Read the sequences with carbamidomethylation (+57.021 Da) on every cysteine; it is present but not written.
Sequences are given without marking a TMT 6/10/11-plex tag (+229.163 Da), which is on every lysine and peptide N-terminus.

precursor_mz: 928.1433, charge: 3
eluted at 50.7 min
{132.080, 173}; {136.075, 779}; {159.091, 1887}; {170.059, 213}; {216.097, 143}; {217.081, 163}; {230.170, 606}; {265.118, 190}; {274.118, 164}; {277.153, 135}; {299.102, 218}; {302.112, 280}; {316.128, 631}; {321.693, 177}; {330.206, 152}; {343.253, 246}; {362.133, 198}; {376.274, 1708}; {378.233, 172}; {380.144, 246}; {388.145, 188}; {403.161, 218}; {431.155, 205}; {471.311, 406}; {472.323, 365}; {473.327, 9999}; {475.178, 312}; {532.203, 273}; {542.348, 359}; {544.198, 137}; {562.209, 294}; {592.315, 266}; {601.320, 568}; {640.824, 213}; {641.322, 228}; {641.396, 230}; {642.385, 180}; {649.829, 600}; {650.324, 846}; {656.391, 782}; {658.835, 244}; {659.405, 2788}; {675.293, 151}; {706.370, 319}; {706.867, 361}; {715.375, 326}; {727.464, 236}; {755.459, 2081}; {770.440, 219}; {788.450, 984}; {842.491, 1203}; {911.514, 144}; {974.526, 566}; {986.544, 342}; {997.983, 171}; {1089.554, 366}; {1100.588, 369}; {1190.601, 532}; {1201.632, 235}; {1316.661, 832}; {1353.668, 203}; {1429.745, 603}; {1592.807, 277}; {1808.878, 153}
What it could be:
1) LQANVSSGNTDLYTDWEWPK (99%)
Modified residues: only the fixed ones
Calculated monoisotopic mass: 2781.4016 Da
Error: +2.3 ppm
Explained intensity: 84%
Organism: Oceanidesulfovibrio marinus
Residues the ladder does not order: S7-G8
Interpreted peaks:
ion	m/z
immonium Y	136.08
immonium W	159.09
internal NT	216.10
internal TD	217.08
cleaved tag	230.17
internal YT	265.12
internal DW-CO	274.12
internal LY	277.15
internal DW	302.11
internal WE	316.13
y3-NH3^2	321.69
y3^2	330.21
b1	343.25
internal YTD-H2O	362.13
y1	376.27
internal YTD	380.14
internal GNTD	388.15
internal TDW	403.16
internal DWE	431.16
b2	471.31
y2	473.33
internal TDWE	532.20
b3	542.35
y3-H2O	641.40
y3-NH3	642.39
b4	656.39
y3	659.41
a5	727.46
b5	755.46
y4-H2O	770.44
y4	788.45
b6	842.49
b7-H2O	911.51
y5	974.53
b8	986.54
y6	1089.55
b9	1100.59
y7	1190.60
b10	1201.63
b11	1316.66
y8	1353.67
b12	1429.75
b13	1592.81
b15	1808.88

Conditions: Species sampled: Oceanidesulfovibrio marinus. Sample details: run type: fraction series; strain: CS1; material: cells. Digestion protease: trypsin. Spectra were acquired by HCD fragmentation; the instrument was Q Exactive Plus.